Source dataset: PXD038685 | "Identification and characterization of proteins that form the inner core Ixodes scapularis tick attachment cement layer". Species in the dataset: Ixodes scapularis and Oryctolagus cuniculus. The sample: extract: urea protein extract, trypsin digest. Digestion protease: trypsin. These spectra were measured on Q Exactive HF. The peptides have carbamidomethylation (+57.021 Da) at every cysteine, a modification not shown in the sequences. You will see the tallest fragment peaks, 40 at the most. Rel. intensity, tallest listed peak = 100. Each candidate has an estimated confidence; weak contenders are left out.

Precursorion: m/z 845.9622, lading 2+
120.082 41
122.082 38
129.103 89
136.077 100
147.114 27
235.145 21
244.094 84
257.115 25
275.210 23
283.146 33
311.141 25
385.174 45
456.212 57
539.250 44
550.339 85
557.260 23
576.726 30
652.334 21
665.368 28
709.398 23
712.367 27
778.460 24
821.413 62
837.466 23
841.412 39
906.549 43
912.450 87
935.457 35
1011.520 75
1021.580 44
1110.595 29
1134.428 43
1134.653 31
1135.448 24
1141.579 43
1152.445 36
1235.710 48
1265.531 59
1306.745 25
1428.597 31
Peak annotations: 129.103 = y1-H2O | 550.339 = y5 | 244.094 = int DQ | 456.212 = b4 | 1235.710 = y11 | 385.174 = b3 | 1021.580 = y9 | 539.250 = b5-H2O | 906.549 = y8 | 1141.579 = b10 | 120.082 = Imm-F | 1134.653 = y10 | 665.368 = y6 | 147.114 = y1 | 257.115 = b2 | 1306.745 = y12 | 557.260 = b5 | 709.398 = y13-NH3++ | 275.210 = y2 | 652.334 = b6-H2O
Best candidate: [Acetyl]-VDQATLDKLDAGFKK
P(correct): 99%
Next best: nothing close
PTMs: acetylation on the N-terminus | Molecular formula: C75H123N19O25 | Monoisotopic mass: 1689.8938 Da | Precursor mass error: +9.5 ppm | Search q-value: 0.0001 | Precursor neutral mass: 1689.910 Da | Order not shown by the fragments: V1-D2, K8-L9, A11-F13